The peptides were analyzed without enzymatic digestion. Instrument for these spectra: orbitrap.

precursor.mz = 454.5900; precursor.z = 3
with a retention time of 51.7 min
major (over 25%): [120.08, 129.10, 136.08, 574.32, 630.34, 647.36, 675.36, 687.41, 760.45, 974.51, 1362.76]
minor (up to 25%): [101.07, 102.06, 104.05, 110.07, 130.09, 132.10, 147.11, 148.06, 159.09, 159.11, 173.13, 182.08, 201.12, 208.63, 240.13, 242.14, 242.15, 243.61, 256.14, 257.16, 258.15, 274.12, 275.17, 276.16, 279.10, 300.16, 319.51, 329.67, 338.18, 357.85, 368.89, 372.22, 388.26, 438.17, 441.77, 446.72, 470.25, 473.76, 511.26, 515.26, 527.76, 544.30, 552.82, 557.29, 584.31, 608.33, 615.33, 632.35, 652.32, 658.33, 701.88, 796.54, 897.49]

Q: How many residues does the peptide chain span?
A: 11 residues.

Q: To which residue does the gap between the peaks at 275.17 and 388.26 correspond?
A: The gap is 113.09, which matches leucine or isoleucine (L/I), residue mass 113.08.

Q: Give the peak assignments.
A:
147.11 → y1
275.17 → y2
388.26 → y3
574.32 → y5
687.41 → y6
675.36 → b5
338.18 → b5^2+
974.51 → b8
544.30 → b9^2+
608.33 → b10^2+
129.10 → y1-H2O
130.09 → y1-NH3
257.16 → y2-H2O
258.15 → y2-NH3
557.29 → y5-NH3
511.26 → b4-NH3
256.14 → b4-NH3^2+
658.33 → b5-NH3
329.67 → b5-NH3^2+
647.36 → a5
300.16 → internal-LGE
101.07 → imm. Q
102.06 → imm. E
120.08 → imm. F

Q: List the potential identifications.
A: KRNEFLGELQK
Chance of being right: 99%
Close rivals: none

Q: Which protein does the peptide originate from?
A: Septin-6 (SEPTIN6, Q14141), residues 327 to 337; the same sequence is also encoded elsewhere (other genes: 1).

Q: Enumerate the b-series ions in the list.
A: b5, b8, b9 and b10.